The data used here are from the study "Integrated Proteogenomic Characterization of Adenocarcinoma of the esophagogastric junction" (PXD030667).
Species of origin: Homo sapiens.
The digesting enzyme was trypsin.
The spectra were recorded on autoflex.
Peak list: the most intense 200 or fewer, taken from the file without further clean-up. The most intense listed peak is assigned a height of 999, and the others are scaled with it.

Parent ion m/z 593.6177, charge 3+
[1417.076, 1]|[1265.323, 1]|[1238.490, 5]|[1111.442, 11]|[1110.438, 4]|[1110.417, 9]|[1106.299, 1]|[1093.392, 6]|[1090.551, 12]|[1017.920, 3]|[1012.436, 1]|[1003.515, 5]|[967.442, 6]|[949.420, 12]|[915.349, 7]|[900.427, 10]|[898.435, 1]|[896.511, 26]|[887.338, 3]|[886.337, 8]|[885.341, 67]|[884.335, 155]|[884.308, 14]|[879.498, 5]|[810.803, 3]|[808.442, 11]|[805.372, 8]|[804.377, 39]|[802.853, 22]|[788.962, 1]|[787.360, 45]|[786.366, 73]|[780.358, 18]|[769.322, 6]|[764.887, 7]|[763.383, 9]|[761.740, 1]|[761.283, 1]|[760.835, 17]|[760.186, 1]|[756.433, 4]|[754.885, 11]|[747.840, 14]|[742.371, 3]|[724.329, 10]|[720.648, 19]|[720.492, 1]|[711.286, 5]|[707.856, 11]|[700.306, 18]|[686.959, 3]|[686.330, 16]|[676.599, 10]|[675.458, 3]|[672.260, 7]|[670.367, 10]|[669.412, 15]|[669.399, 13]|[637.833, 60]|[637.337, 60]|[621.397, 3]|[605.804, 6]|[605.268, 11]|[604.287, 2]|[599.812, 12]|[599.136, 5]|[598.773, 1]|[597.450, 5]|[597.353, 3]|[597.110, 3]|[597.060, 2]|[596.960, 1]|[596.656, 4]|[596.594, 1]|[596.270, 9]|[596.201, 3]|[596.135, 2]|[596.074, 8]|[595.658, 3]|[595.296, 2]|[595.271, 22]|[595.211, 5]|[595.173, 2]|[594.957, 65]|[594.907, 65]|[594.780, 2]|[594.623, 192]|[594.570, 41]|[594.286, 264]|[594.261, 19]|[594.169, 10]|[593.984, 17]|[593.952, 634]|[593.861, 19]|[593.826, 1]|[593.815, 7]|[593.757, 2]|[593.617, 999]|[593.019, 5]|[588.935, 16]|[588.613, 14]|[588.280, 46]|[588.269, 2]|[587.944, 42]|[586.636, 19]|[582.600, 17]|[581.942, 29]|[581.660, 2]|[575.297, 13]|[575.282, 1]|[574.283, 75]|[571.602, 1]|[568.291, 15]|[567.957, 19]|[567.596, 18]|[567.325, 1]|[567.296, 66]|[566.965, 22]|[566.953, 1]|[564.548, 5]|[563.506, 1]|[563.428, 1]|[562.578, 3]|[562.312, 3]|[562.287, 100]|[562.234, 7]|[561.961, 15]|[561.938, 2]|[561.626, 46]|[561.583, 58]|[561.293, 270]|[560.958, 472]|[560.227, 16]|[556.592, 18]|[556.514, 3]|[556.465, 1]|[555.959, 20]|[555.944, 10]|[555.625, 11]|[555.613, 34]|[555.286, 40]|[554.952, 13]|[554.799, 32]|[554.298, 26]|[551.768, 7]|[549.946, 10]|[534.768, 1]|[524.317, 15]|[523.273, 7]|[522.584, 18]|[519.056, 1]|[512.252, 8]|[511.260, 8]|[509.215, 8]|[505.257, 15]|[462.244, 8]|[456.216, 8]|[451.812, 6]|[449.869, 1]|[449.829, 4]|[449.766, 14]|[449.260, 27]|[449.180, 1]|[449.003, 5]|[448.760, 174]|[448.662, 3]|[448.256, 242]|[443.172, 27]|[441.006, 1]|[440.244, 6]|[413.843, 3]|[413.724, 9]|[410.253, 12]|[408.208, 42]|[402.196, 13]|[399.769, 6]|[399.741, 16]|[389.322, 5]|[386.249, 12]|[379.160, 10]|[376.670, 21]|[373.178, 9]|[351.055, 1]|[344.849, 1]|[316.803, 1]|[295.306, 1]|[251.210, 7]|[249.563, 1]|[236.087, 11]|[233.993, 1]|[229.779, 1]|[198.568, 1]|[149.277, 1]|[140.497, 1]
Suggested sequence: NHRPS[Phospho]PDPEQRPLR
Assignment confidence: almost certain
Next best: none in contention
PTMs: phosphorylation on S5 | Share of listed intensity explained: 53% | Backbone bonds with an ion: 8 of 13 | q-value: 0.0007 | Protein match: Transcription factor ETV6 (ETV6, P41212) | Organism: Homo sapiens | Measured neutral mass: 1777.831 Da | Order taken from the database: N1-R3, P8-E9, R11-L13
Fragment assignments:
593.617 p³⁺
560.958 p-H3PO4³⁺
561.293 p-H3PO4³⁺ iso1
448.256 y7²⁺
448.760 y7²⁺ iso1
884.335 b7
574.283 b5-H3PO4
786.366 b7-H3PO4
885.341 b7 iso1
637.833 y11-H3PO4²⁺ iso1
637.337 y11-H3PO4²⁺
561.626 p-H3PO4³⁺ iso2
588.280 p-NH3³⁺ iso1
587.944 p-NH3³⁺
408.208 b3
554.799 y9²⁺ iso1
449.260 y7²⁺ iso2
554.298 y9²⁺
802.853 b13²⁺
686.330 y11²⁺
505.257 b4
561.961 p-H3PO4³⁺ iso3
669.412 y5
449.766 y7²⁺ iso3
588.613 p-NH3³⁺ iso2
1090.551 y9-NH3
1110.417 b9
886.337 b7 iso2
511.260 int(PEQR)
672.260 b5
769.322 b6
1093.392 b9-NH3
1238.490 b10
887.338 b7 iso3
575.282 b5-H3PO4 iso1
1012.436 b9-H3PO4